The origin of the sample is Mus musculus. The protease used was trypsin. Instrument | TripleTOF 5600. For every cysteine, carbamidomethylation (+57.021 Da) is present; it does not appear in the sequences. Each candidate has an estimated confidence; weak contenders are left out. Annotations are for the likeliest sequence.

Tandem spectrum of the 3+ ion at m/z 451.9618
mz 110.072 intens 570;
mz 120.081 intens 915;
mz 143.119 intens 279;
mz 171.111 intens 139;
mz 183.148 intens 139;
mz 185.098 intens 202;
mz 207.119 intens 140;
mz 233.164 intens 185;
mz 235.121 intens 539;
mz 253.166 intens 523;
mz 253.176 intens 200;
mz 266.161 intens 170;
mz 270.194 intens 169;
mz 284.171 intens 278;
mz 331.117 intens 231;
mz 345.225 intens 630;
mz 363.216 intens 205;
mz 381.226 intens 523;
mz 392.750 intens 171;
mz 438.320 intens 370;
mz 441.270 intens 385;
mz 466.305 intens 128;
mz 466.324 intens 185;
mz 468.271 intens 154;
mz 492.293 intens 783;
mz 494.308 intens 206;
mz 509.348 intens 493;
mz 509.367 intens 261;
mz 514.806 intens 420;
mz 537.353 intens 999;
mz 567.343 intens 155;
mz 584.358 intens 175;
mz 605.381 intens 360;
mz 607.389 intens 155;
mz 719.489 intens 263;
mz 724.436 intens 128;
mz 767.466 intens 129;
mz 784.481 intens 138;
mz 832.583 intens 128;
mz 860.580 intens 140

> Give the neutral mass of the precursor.
Using (m/z − 1.00728) × 3, the mass is 1352.864 Da.

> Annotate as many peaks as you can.
y2 (284.171); y3 (381.226); y4 (494.308); y5 (607.389); b2 (270.194); b4 (466.305); b5 (537.353); b8 (860.580); y2-H2O (266.161); y3-H2O (363.216); b2-NH3 (253.166); a4 (438.320); a8 (832.583); immonium H (110.072)

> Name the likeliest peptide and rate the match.
IRPVAPLLIPHK
Est. probability: 0.99

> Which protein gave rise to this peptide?
Steroid 17-alpha-hydroxylase/17,20 lyase (Cyp17a1, P27786), residues 362 to 373.

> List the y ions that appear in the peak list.
y2, y3, y4 and y5.

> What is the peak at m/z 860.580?
At m/z 860.580: b8, corresponding to the first 8 residues (IRPVAPLL), charge 1+.